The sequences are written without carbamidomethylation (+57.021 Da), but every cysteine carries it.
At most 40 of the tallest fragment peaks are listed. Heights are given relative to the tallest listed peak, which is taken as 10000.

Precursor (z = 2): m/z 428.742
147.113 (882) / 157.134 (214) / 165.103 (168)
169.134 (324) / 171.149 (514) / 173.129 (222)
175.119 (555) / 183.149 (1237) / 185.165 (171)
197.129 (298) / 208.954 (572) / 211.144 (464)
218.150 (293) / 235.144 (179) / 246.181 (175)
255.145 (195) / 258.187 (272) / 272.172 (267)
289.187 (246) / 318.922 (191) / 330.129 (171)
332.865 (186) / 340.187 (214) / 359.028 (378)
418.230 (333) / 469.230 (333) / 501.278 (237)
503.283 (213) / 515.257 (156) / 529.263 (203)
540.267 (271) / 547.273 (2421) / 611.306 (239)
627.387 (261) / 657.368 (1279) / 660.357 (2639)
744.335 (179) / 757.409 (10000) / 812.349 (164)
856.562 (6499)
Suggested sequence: VPIEEAAK, 0.99
Chemical formula: C38H65N9O13
Calculated mass: 855.4702 Da
Share of listed intensity explained: 61%
Source protein: E3 ubiquitin-protein ligase TRIM21 (Trim21, Q62191)
Explained peaks:
147.113 (882) (y1) / 157.134 (214) (?) / 165.103 (168) (?)
169.134 (324) (a2) / 171.149 (514) (?) / 173.129 (222) (?)
175.119 (555) (?) / 183.149 (1237) (int. PI-28) / 185.165 (171) (?)
197.129 (298) (b2) / 208.954 (572) (?) / 211.144 (464) (int. PI)
218.150 (293) (y2) / 235.144 (179) (?) / 246.181 (175) (?)
255.145 (195) (?) / 258.187 (272) (?) / 272.172 (267) (?)
289.187 (246) (y3) / 318.922 (191) (?) / 330.129 (171) (int. EEA)
332.865 (186) (?) / 340.187 (214) (int. PIE) / 359.028 (378) (?)
418.230 (333) (y4) / 469.230 (333) (int. PIEE) / 501.278 (237) (?)
503.283 (213) (?) / 515.257 (156) (?) / 529.263 (203) (y5-18)
540.267 (271) (int. PIEEA) / 547.273 (2421) (y5) / 611.306 (239) (int. PIEEAA)
627.387 (261) (?) / 657.368 (1279) (?) / 660.357 (2639) (y6)
744.335 (179) (?) / 757.409 (10000) (y7) / 812.349 (164) (?)
856.562 (6499) (?)

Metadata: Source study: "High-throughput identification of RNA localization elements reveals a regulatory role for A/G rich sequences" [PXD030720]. The sample is from Mus musculus. The sample: material: RNA pull-down eluate from differentiated neuronal cell lysate; extract: desthiobiotinylated RNA affinity purification. The peptides come from proteins digested with trypsin. Run on Q Exactive HF. Fragment m/z values are singly charged equivalents where a charge could be assigned, and as recorded otherwise.